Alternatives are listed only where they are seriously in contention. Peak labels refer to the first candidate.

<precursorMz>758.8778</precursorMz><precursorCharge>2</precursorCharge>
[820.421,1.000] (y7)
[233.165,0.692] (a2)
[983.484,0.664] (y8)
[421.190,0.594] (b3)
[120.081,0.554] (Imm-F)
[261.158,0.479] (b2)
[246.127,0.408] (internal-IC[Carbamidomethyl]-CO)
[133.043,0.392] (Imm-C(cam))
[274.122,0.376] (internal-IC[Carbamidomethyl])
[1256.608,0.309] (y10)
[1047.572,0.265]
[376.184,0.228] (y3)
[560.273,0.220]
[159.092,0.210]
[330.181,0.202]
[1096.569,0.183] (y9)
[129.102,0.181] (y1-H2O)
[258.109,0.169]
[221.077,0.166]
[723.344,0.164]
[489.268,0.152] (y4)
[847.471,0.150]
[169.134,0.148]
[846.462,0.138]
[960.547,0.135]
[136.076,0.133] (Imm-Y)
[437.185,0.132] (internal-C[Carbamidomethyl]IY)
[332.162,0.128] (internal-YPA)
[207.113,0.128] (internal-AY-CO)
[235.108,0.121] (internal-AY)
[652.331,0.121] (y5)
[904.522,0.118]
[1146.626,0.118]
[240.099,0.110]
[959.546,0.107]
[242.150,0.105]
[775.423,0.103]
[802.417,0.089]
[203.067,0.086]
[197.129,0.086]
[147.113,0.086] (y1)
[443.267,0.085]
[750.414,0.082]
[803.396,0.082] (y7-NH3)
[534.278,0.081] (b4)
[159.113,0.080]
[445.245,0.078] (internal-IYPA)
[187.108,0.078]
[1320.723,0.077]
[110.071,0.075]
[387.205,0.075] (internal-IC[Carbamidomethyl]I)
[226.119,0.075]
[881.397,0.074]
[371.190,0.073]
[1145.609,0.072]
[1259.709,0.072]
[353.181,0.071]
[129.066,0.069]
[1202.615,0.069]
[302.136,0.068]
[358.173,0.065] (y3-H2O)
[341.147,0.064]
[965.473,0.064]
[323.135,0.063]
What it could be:
#1 FIC[Carbamidomethyl]IYPAYLNN[Deamidated]K - 80%
#2 FIC[Carbamidomethyl]IYPAYLN[Deamidated]NK - 15%
These differ only in where the modification sits.
Protein match: Signal recognition particle 19 kDa protein (Srp19, Q9D104); Precursor neutral mass: 1515.741 Da

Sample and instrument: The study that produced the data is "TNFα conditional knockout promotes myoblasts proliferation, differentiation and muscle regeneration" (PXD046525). Species sampled: Mus musculus. Sample conditions: material: primary myoblasts; genotype: floxed control (Tnf flox); time: 2 days differentiation; extract: cytoplasmic protein fraction. Digest: trypsin. The instrument was Orbitrap Exploris 480, and the fragmentation method was HCD.